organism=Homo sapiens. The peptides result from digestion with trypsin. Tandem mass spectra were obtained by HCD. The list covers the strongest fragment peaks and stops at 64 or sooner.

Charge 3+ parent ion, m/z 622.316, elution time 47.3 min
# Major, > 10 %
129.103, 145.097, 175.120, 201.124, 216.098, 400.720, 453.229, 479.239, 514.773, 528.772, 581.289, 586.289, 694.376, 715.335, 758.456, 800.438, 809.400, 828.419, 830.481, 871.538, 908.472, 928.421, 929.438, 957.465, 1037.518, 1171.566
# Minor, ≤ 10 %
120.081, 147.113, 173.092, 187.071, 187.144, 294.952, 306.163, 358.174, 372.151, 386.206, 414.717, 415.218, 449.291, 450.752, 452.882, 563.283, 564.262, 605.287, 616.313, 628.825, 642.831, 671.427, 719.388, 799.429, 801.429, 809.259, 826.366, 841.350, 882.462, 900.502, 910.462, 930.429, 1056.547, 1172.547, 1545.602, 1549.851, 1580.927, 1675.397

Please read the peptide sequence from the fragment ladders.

The neutral mass calculated from the precursor m/z 622.316 and charge 3+ is 1863.926 Da.

y ladder from the C-terminus, baseline water + proton = 19.018:
y1 175.120: +156.102 = R
y2 306.163: +131.043 = M
y3 453.229: +147.066 = F
y4 581.289: +128.060 = Q
y5 694.376: +113.087 = L/I
y6 809.400: +115.024 = D
y7 908.472: +99.072 = V
y8 1037.518: +129.046 = E
From the final y ion to the whole peptide (MH+): 827.42 = a gap (residues unknown)

b series (read from the N-terminus; start 1.007, a proton):
b ion 586.289: +585.282 = a gap (residues unknown)
b ion 715.335: +129.046 = E
b ion 828.419: +113.084 = L/I
b ion 957.465: +129.046 = E
b ion 1056.547: +99.082 = V
b ion 1171.566: +115.019 = D

These singly charged ions give only part of the sequence: <585.282>ELEVDLQFMR. Read L as L or I.

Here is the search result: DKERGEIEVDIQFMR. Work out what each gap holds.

The gap of 585.282 is DKERG, calculated 585.287.
Whole peptide: calculated 1863.915 Da, measured 1863.926.

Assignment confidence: 0.99
Peak labels: y(1) at 175.120, y(2) at 306.163, y(3) at 453.229, y(4) at 581.289, y(5) at 694.376, y(6) at 809.400, y(7) at 908.472, y(8) at 1037.518, b(5) at 586.289, b(6) at 715.335, b(6)(2+) at 358.174, b(7) at 828.419, b(7)(2+) at 414.717, b(8) at 957.465, b(8)(2+) at 479.239, b(9) at 1056.547, b(9)(2+) at 528.772, b(10) at 1171.566, b(11)(2+) at 642.831, y(4)-H2O at 563.283, y(4)-NH3 at 564.262, prec-H2O(3+) at 616.313, int(GE) at 187.071, imm(F) at 120.081